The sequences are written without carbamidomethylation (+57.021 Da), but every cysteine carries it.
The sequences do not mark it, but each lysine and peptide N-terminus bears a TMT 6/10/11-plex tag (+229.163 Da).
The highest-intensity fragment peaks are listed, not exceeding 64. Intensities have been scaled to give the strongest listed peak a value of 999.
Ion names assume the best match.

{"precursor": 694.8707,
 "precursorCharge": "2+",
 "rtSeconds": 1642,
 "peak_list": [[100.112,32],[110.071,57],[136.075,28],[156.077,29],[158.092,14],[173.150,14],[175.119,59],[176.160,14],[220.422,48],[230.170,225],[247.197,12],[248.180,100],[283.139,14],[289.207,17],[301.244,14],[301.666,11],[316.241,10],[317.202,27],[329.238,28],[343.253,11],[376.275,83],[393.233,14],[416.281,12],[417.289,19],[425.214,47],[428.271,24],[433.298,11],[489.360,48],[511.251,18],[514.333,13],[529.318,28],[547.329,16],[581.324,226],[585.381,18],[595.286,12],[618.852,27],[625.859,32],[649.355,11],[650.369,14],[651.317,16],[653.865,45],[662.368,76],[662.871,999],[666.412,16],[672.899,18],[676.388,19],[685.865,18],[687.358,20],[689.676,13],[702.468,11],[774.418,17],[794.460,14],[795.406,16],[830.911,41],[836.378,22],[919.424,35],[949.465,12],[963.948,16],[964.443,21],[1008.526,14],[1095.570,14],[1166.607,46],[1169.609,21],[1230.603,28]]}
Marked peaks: 376.275 (y1), 489.360 (y2), 794.460 (y4), 317.202 (b1), 836.378 (b5-CH4SO), 949.465 (b6-CH4SO), 289.207 (a1), 662.871 (parent-CH4SO²⁺), 685.865 (parent-H2O²⁺), 230.170 (whole tag)
Possible sequences:
1. SMM[Oxidation]SW[Dioxidation]LK (very low, 25%)
2. SM[Oxidation]MSW[Dioxidation]LK (very low, 10%)
3. another sequence or form (moderate, 65%)

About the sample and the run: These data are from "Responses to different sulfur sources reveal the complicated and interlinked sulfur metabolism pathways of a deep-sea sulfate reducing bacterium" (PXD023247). The sample was obtained from Oceanidesulfovibrio marinus. Experimental condition: run type: fraction series; strain: CS1; material: cells. Proteins were proteolysed with trypsin. Acquisition details: instrument Q Exactive Plus, fragmentation HCD.